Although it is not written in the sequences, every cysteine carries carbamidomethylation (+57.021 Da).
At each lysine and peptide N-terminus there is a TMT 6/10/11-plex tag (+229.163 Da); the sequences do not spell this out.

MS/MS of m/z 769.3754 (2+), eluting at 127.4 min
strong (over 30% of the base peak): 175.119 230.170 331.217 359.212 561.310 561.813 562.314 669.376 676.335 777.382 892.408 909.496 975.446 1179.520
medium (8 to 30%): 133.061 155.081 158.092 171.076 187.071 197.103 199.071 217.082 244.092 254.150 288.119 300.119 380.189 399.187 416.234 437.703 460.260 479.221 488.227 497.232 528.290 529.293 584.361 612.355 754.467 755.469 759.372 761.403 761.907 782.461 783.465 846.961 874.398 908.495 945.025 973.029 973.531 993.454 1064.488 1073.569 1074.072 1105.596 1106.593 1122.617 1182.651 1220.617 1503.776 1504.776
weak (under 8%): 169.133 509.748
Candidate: ETTDTDTADQVI
Assignment confidence: 99%
Calculated monoisotopic mass: 1536.7358 Da
Mass error: +0.3 ppm
Share of listed intensity explained: 40%
Source protein: Alpha-actinin-4 (ACTN4, O43707)
Protein positions: 838-849
Organism: Homo sapiens
Assignments: 359.21 -> b1, 460.26 -> b2, 561.31 -> b3, 676.34 -> b4, 777.38 -> b5, 892.41 -> b6, 993.45 -> b7, 1064.49 -> b8, 1179.52 -> b9, 759.37 -> b5-H2O, 874.40 -> b6-H2O, 975.45 -> b7-H2O, 331.22 -> a1, 288.12 -> internal-DTA, 230.17 -> cleaved tag

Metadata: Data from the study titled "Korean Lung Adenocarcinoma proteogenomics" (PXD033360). Source species: Homo sapiens. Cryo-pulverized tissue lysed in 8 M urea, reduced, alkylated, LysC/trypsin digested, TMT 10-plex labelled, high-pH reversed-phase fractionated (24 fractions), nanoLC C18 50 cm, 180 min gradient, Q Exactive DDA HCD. The sample: material: lung tissue; clinical group: never-smoker lung adenocarcinoma without EGFR or ALK alteration; extract: tryptic peptides, high-pH reversed-phase fraction, global proteome; fraction: 10. Digested with trypsin. Run on Q Exactive, fragmented with HCD.